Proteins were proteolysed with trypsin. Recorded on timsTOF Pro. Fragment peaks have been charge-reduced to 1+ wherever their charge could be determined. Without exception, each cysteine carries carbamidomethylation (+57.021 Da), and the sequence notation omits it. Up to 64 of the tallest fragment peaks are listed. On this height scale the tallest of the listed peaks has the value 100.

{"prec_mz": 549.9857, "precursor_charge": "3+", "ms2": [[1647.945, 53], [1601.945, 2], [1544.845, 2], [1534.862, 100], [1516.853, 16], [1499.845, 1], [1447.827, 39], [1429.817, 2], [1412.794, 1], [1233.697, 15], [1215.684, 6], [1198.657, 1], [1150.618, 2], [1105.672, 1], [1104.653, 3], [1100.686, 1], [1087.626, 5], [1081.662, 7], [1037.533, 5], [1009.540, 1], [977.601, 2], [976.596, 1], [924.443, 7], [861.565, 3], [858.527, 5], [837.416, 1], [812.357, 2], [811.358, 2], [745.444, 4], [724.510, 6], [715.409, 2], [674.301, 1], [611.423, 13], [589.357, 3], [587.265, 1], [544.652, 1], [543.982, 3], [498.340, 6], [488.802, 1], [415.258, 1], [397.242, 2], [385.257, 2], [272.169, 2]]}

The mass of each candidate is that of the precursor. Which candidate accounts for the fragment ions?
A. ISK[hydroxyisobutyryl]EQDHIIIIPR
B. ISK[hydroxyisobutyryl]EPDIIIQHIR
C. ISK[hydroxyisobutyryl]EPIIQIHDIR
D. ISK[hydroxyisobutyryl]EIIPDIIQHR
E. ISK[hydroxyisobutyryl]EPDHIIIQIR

Answer A: ISK[hydroxyisobutyryl]EQDHIIIIPR. Matched ions (b and y): 16 for A, 5 for B, 5 for C, 5 for D and 5 for E.

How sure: 90%
Labelled peaks: y2 272.169, y3 385.257, y4 498.340, y5 611.423, y6 724.510, y7 861.565, y8 976.596, y8++ 488.802, y9 1104.653, y10 1233.697, y11 1447.827, y12 1534.862, b3 415.258, b7 924.443, b8 1037.533, b9 1150.618, y9-NH3 1087.626, y10-H2O 1215.684, y11-H2O 1429.817, y11-H2O++ 715.409, y12-H2O 1516.853, b3-H2O 397.242, a8 1009.540, p-H2O+++ 543.982, p 1647.945, int. K[hydroxyisobutyryl]EQD 587.265